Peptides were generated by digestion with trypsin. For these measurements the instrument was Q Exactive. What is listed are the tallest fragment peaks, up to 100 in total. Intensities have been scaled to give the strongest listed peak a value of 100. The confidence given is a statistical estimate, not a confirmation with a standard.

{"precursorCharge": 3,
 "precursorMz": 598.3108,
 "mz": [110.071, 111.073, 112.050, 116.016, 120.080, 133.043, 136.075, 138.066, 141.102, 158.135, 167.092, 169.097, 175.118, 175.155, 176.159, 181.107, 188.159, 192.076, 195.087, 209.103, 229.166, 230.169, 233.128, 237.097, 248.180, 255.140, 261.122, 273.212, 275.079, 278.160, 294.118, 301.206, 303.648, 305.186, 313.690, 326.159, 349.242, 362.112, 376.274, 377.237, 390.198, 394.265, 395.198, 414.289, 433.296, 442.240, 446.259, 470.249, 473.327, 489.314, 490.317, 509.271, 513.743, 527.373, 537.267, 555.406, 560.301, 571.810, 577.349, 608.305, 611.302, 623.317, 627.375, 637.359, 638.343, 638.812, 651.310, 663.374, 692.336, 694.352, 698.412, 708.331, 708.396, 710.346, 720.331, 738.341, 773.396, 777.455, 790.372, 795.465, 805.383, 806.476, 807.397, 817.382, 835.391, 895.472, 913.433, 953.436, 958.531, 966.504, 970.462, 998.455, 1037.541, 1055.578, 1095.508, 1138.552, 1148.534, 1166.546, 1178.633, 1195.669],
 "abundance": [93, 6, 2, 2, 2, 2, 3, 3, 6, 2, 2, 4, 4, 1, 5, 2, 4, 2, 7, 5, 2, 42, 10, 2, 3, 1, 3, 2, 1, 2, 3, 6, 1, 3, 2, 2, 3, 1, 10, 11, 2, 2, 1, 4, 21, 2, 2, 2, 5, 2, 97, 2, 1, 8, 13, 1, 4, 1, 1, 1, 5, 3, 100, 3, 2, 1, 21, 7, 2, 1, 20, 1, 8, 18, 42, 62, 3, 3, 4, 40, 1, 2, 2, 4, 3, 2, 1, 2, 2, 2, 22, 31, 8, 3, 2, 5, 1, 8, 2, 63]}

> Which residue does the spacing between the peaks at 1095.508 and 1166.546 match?
The residue matching the gap of 71.038 is alanine (A), residue mass 71.037.

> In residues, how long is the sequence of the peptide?
Number of residues: 12.

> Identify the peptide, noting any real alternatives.
  (+229.16)-FC(+57.02)NSPYPAHGGK(+229.16) [confident]

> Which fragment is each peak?
110.07 is imm. H | 111.07 is imm. H iso1 | 120.08 is imm. F | 133.04 is imm. C(cam) | 136.08 is imm. Y | 141.10 is PA-CO internal | 167.09 is HG-CO internal | 169.10 is PA internal | 181.11 is AH-CO internal | 195.09 is HG internal | 209.10 is AH internal | 230.17 is intact tag | 233.13 is PY-CO internal | 261.12 is PY internal | 275.08 is C(+57.02)N internal | 349.24 is a1 | 362.11 is C(+57.02)NS internal | 376.27 is y1 | 377.24 is b1 | 433.30 is y2 | 490.32 is y3 | 509.27 is a2 | 537.27 is b2 | 571.81 is y9++ | 623.32 is a3 | 627.38 is y4 | 651.31 is b3 | 698.41 is y5 | 710.35 is a4 | 720.33 is b4-H2O | 738.34 is b4 | 795.47 is y6 | 807.40 is a5 | 817.38 is b5-H2O | 835.39 is b5 | 958.53 is y7 | 970.46 is a6 | 998.46 is b6 | 1055.58 is y8 | 1095.51 is b7 | 1138.55 is a8 | 1148.53 is b8-H2O | 1166.55 is b8

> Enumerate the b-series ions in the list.
b1, b2, b3, b4, b5, b6, b7 and b8.

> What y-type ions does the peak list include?
y1, y2, y3, y4, y5, y6, y7, y8 and y9.

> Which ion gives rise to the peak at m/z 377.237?
m/z: 377.237 | Ion: b1 | Description: the first residue (F), charge 1+